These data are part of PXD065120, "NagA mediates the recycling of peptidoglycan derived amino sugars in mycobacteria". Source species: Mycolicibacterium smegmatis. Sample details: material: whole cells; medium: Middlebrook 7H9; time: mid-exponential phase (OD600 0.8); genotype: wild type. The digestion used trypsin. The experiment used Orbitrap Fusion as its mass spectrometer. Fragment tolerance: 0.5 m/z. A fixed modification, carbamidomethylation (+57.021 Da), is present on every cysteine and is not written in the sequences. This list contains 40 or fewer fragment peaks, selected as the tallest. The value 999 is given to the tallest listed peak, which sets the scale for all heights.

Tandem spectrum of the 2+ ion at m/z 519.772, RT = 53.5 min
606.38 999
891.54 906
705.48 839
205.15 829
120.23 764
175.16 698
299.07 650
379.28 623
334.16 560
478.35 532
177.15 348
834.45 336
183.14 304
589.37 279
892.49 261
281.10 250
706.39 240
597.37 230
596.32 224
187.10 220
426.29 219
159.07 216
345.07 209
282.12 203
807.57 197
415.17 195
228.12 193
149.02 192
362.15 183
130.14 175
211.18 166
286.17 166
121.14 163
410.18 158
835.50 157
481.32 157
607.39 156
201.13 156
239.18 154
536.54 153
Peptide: FGEVQVGFR (confidence 0.99)
Cleavages seen: 7 of 8 | Source protein: Trehalose-6-phosphate synthase (otsA, A0R4M9) | Organism: Mycolicibacterium smegmatis | Measured neutral mass: 1037.529 Da | Order taken from the database: G7-F8
Annotated peaks: {"175.16": "y1", "177.15": "a2", "187.10": "b2-H2O", "205.15": "b2", "334.16": "b3", "362.15": "y3-NH3", "379.28": "y3", "415.17": "b4-H2O", "478.35": "y4", "589.37": "y5-NH3", "606.38": "y5", "607.39": "y5 isotope", "705.48": "y6", "706.39": "y6 isotope", "834.45": "y7", "835.50": "y7 isotope", "891.54": "y8", "892.49": "y8 isotope"}